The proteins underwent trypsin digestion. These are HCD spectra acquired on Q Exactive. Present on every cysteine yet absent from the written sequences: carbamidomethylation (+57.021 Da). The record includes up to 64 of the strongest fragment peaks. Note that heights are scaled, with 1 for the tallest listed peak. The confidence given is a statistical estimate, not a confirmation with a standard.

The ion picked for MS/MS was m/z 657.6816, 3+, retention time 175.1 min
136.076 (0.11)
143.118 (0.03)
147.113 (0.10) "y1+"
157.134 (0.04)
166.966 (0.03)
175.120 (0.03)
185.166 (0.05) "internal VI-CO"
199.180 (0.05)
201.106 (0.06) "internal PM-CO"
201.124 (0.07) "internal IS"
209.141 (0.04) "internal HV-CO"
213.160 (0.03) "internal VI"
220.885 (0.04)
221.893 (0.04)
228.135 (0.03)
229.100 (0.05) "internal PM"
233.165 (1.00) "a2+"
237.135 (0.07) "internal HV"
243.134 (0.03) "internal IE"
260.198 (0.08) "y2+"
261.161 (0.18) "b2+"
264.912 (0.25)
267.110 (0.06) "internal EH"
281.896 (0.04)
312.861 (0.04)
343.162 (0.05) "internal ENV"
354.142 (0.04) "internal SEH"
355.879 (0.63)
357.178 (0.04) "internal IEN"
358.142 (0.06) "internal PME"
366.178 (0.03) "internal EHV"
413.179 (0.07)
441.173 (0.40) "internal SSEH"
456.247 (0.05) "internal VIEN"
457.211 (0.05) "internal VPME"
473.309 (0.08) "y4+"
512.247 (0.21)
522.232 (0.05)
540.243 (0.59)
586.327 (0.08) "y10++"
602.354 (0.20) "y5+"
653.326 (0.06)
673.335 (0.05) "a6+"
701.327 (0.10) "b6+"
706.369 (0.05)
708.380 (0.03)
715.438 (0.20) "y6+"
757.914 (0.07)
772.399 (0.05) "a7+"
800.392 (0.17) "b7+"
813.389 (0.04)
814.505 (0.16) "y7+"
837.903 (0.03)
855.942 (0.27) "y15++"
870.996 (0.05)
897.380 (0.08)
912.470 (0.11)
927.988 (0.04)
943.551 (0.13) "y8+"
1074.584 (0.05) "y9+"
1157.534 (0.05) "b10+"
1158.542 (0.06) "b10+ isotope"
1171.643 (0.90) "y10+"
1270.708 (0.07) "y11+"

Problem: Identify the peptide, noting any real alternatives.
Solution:
1) FISSEHVPMEVIENVIK (0.99)

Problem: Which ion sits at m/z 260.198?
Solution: You are looking at y2+ at m/z 260.198, which corresponds to the last 2 residues (IK), charge 1+.

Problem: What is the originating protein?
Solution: Iodotyrosine deiodinase 1 (Iyd, Q9DCX8), residues 101 to 117.

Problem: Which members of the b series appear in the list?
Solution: b2, b6, b7 and b10.

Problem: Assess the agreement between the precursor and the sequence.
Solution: Theoretical m/z 657.6800; mass error +2.4 ppm.